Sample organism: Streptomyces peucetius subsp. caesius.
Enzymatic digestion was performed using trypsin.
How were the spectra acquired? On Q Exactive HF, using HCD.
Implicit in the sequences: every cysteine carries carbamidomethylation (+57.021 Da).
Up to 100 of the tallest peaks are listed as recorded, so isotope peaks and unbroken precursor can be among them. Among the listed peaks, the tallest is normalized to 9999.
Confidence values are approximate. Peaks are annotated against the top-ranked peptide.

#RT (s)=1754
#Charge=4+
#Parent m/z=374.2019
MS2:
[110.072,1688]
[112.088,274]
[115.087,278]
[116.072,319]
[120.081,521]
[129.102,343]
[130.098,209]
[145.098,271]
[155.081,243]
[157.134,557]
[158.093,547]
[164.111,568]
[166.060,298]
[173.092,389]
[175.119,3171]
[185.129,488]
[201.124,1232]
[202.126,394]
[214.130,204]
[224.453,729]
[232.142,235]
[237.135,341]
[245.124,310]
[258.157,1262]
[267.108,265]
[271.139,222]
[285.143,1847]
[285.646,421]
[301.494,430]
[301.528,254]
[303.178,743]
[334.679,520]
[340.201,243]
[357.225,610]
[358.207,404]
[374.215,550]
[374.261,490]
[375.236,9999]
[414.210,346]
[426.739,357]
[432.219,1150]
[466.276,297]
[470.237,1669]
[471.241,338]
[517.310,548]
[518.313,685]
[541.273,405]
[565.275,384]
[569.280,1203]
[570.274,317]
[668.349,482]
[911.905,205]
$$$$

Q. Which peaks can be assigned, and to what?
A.
175.119: y1
285.143: y5++
110.072: imm(H)
470.237: b4
258.157: b2
569.280: y5
432.219: y4
303.178: y3
157.134: AL-CO internal
158.093: y1-NH3
334.679: y6++
185.129: AL internal
668.349: y6
285.646: y5++ M+1
541.273: b5
173.092: AT internal
426.739: y8++
414.210: y4-H2O
237.135: VH internal
471.241: b4 M+1
112.088: imm(R-NH3)
145.098: AT-CO internal
267.108: HE internal
155.081: AT-H2O internal
232.142: y2
271.139: b5++
214.130: y2-H2O

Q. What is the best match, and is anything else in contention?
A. RTPDATALVHEAGR - 99%

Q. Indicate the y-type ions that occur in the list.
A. y1, y2, y3, y4, y5, y6 and y8.

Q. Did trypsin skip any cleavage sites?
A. 1, after R1.

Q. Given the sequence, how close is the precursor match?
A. Calc. m/z 374.2009, error +2.6 ppm.